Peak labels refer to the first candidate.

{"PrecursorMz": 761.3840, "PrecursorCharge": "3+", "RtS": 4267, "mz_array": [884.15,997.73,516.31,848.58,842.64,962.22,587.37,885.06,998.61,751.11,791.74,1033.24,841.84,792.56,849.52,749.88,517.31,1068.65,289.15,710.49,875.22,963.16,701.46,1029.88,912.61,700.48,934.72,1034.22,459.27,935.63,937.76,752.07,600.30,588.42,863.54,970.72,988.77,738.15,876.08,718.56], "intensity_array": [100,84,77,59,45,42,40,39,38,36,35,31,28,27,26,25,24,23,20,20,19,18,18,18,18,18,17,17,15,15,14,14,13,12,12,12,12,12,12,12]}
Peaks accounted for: {"289.15": "y3", "459.27": "y5", "516.31": "y6", "587.37": "y7", "700.48": "y8", "863.54": "y9", "841.84": "y17 2+", "970.72": "y20 2+", "600.30": "b6", "710.49": "b14 2+", "848.58": "b16 2+", "884.15": "b17 2+", "912.61": "b18 2+", "962.22": "b19 2+", "997.73": "b20 2+", "1033.24": "b21 2+", "1068.65": "b22 2+", "701.46": "b7 or b14-H2O 2+", "791.74": "y16 2+ or b15 2+", "517.31": "y6 iso1", "588.42": "y7 iso1"}
Match: ENVASVTFADNEAAYLAGVAAAK
How sure: very high
Modifications: none
Mass error: +3.3 ppm
Matched intensity: 63%
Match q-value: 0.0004
From protein: BMP family ABC transporter substrate-binding protein (C4618_01450, A0A7Z6RDP8)
Location: 133-155
Protein's organism: Streptococcus agalactiae
Order taken from the database: E1-V3, A4-V6, T7-A14

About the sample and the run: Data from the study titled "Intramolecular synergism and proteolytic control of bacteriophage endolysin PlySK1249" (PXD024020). Organisms in this study: Streptococcus agalactiae FSL S3-026 and Streptococcus dysgalactiae subsp. equisimilis SK1249. The peptides come from proteins digested with trypsin. Low-resolution MS/MS; allow 0.5 m/z on fragment masses.